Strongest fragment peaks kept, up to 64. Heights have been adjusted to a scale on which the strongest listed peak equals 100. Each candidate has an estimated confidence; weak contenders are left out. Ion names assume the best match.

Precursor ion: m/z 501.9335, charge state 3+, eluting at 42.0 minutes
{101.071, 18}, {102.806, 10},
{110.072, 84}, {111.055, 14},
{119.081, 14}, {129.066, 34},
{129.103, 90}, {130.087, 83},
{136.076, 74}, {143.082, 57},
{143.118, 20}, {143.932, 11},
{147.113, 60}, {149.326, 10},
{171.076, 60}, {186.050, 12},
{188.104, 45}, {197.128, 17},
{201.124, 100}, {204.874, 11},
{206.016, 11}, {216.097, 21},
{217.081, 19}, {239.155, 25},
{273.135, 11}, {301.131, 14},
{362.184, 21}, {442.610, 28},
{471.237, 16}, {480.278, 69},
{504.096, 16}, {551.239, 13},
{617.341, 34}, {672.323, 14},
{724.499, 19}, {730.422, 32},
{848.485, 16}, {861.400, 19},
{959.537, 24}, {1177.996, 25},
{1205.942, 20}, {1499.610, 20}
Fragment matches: {"y1": 147.113, "y4": 480.278, "y5": 617.341, "y6": 730.422, "y8": 959.537, "b2": 216.097, "y1-H2O": 129.103, "y1-NH3": 130.087, "a2": 188.104, "internal-TD": 217.081, "internal-HY-CO": 273.135, "internal-HY": 301.131, "internal-LHYG": 471.237, "immonium Q": 101.071, "immonium H": 110.072, "immonium Y": 136.076}
Best match: NTTDITQLHYGIK, secure, 99%
Calculated mass: 1502.7729 Da | Precursor mass error: +3.8 ppm | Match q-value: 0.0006 | Source protein: Uncharacterized protein (HMPREF9195_01737, A0AA87NTC0) | Position in protein: 289-301 | Order not fixed by the main ion series: N1-T2, T3-I5, T6-Q7, Y10-I12

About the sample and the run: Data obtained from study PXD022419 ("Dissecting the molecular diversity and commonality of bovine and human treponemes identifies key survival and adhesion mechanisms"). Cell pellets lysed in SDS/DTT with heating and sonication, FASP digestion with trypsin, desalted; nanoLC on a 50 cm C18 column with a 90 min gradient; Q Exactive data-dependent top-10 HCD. Experimental condition: material: cell pellet. Protein digestion was performed with trypsin. The measurements were made on Q Exactive.